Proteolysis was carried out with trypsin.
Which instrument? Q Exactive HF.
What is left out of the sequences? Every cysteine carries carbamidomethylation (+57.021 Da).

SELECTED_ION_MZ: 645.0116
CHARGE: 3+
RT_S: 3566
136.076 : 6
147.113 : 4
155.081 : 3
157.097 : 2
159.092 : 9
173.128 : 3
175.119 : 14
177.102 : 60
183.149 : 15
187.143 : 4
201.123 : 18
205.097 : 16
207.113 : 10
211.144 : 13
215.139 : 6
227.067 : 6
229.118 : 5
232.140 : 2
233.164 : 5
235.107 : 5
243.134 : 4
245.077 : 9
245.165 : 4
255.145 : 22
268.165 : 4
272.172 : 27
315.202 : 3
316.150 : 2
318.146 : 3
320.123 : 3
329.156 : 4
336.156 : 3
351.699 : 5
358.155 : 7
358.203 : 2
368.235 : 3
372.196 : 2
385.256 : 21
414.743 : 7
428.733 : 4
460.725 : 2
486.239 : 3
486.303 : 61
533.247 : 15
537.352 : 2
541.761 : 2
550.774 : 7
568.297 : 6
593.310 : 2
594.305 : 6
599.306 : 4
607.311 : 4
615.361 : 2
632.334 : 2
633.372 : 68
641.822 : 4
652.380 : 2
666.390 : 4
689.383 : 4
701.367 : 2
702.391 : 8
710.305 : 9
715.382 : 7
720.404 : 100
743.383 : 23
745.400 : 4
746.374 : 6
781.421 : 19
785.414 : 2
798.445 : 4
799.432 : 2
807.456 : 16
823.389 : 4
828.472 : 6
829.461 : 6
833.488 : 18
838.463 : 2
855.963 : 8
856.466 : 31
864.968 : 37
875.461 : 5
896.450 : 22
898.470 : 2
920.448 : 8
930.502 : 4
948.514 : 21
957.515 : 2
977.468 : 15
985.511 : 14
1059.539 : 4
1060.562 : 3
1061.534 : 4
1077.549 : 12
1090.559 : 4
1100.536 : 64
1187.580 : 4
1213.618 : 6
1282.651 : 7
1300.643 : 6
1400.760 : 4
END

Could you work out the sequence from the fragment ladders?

The neutral mass calculated from the precursor m/z 645.0116 and charge 3+ is 1932.013 Da.

y series, read from the C-terminus, starting from water plus a proton (19.018):
y1 175.119: +156.101 = R
y2 272.172: +97.053 = P
y3 385.256: +113.084 = L/I
y4 486.303: +101.047 = T
y5 633.372: +147.069 = F
y6 720.404: +87.032 = S
y7 833.488: +113.084 = L/I
y8 948.514: +115.026 = D
y9 1077.549: +129.035 = E
Delta mass, final y ion to intact peptide (MH+): 855.47 = a gap (residues unknown)

The b ladder begins at 1.007 (a proton) and is read from the N-terminus:
b2 205.097: +204.090 = a gap that fits F + G (order open)
b3 320.123: +115.026 = D
b5 533.247: +213.124 = a gap that fits G + R, or N + V (order open)
b7 743.383: +210.136 = a gap that fits L/I + P (order open)
b8 856.466: +113.083 = L/I
b9 985.511: +129.045 = E
b10 1100.536: +115.025 = D
b11 1213.618: +113.082 = L/I
b12 1300.643: +87.025 = S

Putting the steps together: (204.090 Da)D(213.124 Da)(210.136 Da)LEDLSFTLPR. This is not a full sequence. Any L could be I.

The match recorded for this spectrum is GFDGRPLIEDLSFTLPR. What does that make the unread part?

GF accounts for the 204.090 gap (calc. 204.090).
GR accounts for the 213.124 gap (calc. 213.123).
PL accounts for the 210.136 gap (calc. 210.137).
Calculated mass 1932.011 Da; observed 1932.013 Da.

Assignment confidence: 0.99
Labelled peaks: LS-28 internal 173.13; y1 175.12; a2 177.10; PL-28 internal 183.15; TL-28 internal 187.14; LS internal 201.12; b2 205.10; SF-28 internal 207.11; PL internal 211.14; TL internal 215.14; ED-18 internal 227.07; DL internal 229.12; SF internal 235.11; IE internal 243.13; ED internal 245.08; y2-17 255.15; y2 272.17; DLS internal 316.15; SFT-18 internal 318.15; b3 320.12; DGR internal 329.16; SFT internal 336.16; y6-18^2 351.70; b7^2 372.20; y3 385.26; b8^2 428.73; y4 486.30; b5 533.25; b10-18^2 541.76; b10^2 550.77; PLIED internal 568.30; b11^2 607.31; y5-18 615.36; y5 633.37; b12-18^2 641.82; y6-18 702.39; y6 720.40; b7 743.38; y14-18^2 798.45; y14^2 807.46; a8 828.47; y7 833.49; b8-18 838.46; y15-18^2 855.96; b8 856.47; y15^2 864.97; y8-18 930.50; y8 948.51; a9 957.52; b9 985.51; y9-18 1059.54; y9 1077.55; b10 1100.54; b11 1213.62; b12-18 1282.65; b12 1300.64